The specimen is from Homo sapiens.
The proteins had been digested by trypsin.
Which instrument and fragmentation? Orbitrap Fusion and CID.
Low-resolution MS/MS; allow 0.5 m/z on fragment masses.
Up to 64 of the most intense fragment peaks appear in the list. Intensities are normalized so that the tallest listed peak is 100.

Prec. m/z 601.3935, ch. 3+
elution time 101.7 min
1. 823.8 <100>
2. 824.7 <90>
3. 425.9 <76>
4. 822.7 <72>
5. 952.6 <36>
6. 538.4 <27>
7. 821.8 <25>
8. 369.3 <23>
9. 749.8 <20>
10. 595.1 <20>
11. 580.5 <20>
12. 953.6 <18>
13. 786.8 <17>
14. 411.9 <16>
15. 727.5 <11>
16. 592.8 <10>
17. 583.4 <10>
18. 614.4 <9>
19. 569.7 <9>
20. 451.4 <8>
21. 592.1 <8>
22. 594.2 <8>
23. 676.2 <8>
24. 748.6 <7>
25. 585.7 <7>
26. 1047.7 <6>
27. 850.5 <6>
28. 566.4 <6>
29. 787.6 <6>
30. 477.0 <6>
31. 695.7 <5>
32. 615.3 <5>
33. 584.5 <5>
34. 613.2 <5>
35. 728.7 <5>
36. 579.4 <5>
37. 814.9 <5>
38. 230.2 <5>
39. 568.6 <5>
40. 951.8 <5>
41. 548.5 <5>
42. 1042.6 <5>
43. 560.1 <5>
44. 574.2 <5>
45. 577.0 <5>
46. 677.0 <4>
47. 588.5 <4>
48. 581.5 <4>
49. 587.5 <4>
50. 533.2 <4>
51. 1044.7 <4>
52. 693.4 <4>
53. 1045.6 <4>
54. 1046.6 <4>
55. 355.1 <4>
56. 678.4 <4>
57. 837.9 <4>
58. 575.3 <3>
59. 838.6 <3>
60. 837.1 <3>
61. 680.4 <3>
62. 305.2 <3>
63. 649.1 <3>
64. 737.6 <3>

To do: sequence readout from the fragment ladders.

For the precursor at m/z 601.3935 in charge state 3+, the neutral mass is 1801.159 Da.

y-ion ladder, read starting at the C-terminus, from H2O plus a proton (19.018):
y1 451.4: +432.4 = K(+304.21)
y2 614.4: +163.0 = Y
y3 727.5: +113.1 = L/I
y5 952.6: +225.1 = a gap that fits P + Q (order open)
From the last y ion up to MH+: 849.6 = a gap that fits K(+304.21) + L/I, after taking off the terminal +304.21 (order open)

b series, read from the N-terminus, starting from a proton (1.007):
b1 737.6: +736.6 = K(+304.21) with the terminal +304.21
b2 850.5: +112.9 = L/I

Result: [TMTpro]-K[TMTpro]L[225.1 Da]LYK[TMTpro], incomplete where a mass is shown. L is written for L/I.

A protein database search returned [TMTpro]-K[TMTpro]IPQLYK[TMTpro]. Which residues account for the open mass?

225.1 Da is PQ, whose residues add up to 225.111.
The whole peptide comes to 1801.165 Da, against 1801.159 measured.

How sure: 95%
Explained peaks: 451.4 is y1 +K[TMTpro], 614.4 is y2 +Y, 727.5 is y3 +L, 952.6 is y5 +PQ, 477.0 is y5 2+, 737.6 is b1 +[TMTpro]-K[TMTpro], 369.3 is b1 2+, 850.5 is b2 +I, 425.9 is b2 2+, 538.4 is b4 2+ +PQ, 595.1 is b5 2+ +L, 822.7 is a2, 953.6 is y5 isotope